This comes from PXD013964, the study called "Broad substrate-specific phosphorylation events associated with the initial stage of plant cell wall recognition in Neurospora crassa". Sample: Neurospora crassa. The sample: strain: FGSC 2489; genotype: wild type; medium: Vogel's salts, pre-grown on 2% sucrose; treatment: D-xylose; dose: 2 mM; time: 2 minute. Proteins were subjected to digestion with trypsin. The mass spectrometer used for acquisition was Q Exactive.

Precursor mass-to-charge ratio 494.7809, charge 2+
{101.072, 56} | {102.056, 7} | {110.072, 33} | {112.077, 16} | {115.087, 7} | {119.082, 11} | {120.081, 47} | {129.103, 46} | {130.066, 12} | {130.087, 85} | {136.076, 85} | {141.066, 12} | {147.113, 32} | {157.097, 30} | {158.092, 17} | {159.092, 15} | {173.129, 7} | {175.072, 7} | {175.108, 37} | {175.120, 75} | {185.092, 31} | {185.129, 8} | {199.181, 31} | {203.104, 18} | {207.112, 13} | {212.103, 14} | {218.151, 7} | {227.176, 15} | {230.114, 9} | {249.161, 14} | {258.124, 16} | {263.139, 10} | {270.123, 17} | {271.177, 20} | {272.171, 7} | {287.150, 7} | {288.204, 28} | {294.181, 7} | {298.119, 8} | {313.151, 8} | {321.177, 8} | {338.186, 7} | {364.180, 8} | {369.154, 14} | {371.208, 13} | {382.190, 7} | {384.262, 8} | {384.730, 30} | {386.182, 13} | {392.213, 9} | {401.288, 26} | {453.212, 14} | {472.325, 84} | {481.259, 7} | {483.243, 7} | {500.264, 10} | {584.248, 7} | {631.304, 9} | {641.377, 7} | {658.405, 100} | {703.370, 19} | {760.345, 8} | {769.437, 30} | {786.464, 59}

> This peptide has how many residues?
8 amino acid residues.

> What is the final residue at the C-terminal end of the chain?
R = arginine.

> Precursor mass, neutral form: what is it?
The m/z less the proton mass (1.00728), all multiplied by 2, is 987.547 Da.

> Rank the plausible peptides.
TTQWALIR
Match probability: 99%
Could also be: none close

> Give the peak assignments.
101.072 → Q immonium
158.092 → y1-NH3
159.092 → W immonium
175.108 → a2
175.120 → y1
185.092 → b2-H2O
203.104 → b2
271.177 → y2-NH3
288.204 → y2
313.151 → b3-H2O
371.208 → internal WAL
384.262 → y3-NH3
386.182 → internal QWA
401.288 → y3
472.325 → y4
641.377 → y5-NH3
658.405 → y5
769.437 → y6-NH3
786.464 → y6